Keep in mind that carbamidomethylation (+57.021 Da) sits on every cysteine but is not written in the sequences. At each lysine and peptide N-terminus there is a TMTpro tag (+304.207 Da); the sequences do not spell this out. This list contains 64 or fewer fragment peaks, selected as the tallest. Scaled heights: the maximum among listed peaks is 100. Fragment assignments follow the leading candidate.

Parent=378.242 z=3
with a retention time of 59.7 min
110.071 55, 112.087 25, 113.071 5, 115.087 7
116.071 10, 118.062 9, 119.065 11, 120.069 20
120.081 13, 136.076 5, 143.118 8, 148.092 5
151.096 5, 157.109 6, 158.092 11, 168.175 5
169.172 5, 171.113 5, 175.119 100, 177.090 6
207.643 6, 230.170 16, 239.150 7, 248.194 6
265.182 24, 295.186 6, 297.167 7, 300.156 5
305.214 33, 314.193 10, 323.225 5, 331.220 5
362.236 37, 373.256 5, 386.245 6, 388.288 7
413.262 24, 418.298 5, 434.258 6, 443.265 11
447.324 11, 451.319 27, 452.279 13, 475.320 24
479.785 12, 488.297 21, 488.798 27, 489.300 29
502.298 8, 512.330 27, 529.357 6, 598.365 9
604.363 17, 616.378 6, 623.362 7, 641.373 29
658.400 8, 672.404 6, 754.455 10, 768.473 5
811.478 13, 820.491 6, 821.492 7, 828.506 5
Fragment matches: y1 +R (175.12); y2 +R (331.22); y4 +VV (529.36); y4 2+ (265.18); y5 +E (658.40); y6 2+ +L (386.25); b1 +G (362.24); b2 +L (475.32); b3 +E (604.36); y1-H2O (157.11); y1-NH3 (158.09); y2-NH3 (314.19); y3-NH3 (413.26); y4-NH3 (512.33); y5-NH3 (641.37); y6-NH3 (754.46); a2 (447.32); immonium R-NH3 (112.09); intact tag (305.21)
Sequence: GLEVVRR
Est. probability: 0.99
Other possibilities: -
Modifications: only the fixed ones | Elemental formula: C43[13C]7H90N14[15N]2O13 | Theoretical neutral mass: 1131.7049 Da | Share of listed intensity explained: 47% | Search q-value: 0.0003 | Source protein: Diphthine methyl ester synthase (DPH5, Q9H2P9) | Residues the ladder does not order: none

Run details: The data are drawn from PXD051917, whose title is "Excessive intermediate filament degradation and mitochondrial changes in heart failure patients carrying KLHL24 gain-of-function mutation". Source organism: Homo sapiens. Digest: trypsin. Instrument and fragmentation method: Orbitrap Exploris 480, HCD.